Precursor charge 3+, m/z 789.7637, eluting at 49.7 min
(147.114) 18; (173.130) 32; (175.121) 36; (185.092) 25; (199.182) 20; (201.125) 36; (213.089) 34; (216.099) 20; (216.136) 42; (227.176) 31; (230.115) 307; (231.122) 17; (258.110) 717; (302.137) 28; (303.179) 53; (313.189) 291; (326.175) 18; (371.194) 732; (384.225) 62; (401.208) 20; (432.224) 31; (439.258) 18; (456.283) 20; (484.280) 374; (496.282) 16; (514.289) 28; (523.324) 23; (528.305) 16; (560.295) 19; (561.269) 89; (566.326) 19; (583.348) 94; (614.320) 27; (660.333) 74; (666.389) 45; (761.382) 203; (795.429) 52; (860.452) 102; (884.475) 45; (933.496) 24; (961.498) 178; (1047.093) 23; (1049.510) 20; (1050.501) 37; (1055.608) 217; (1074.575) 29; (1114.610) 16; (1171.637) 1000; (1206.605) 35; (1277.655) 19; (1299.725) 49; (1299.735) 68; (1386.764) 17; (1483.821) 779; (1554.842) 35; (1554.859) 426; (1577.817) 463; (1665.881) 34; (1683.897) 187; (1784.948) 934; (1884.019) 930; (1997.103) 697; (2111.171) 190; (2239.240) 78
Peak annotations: 173.130 int(VT-CO), 175.121 y_1, 185.092 int(PS), 199.182 int(LL-CO), 201.125 int(VT), 216.136 int(SK), 227.176 int(LL), 230.115 a_2, 258.110 b_2, 302.137 int(TEA), 303.179 y_2, 313.189 int(PSK), 371.194 b_3, 384.225 int(APSK), 401.208 int(VTEA), 432.224 y_3, 456.283 a_4, 484.280 b_4, 523.324 int(PSKPI), 561.269 y_4, 583.348 b_5, 660.333 y_5, 666.389 b_6-H2O, 761.382 y_6, 795.429 b_7-H2O, 860.452 y_7, 884.475 b_8, 961.498 y_8, 1047.093 y_19-NH3 2+, 1074.575 y_9, 1171.637 y_10, 1299.725 y_11, 1386.764 y_12, 1483.821 y_13, 1554.859 y_14, 1665.881 y_15-H2O, 1683.897 y_15, 1784.948 y_16, 1884.019 y_17, 1997.103 y_18, 2239.240 y_20
Possible sequences:
#1 [+57.0215]-AELLVTEAPSKPITVTVEEQR | highly likely, 90%
Modifications: carbamidomethylation on the N-terminus | Elemental formula: C103H175N27O36 | Calculated mass: 2366.2693 Da | Bonds covered: 20 of 20 | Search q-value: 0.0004 | Protein: Basement membrane-specific heparan sulfate proteoglycan core protein (HSPG2, P98160) | Taxon: Homo sapiens | Measured neutral mass: 2366.269 Da | Order not fixed by the main ion series: none

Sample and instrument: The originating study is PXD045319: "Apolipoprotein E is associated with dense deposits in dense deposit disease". The biological material was derived from Homo sapiens. Enzymatic digestion was performed using trypsin.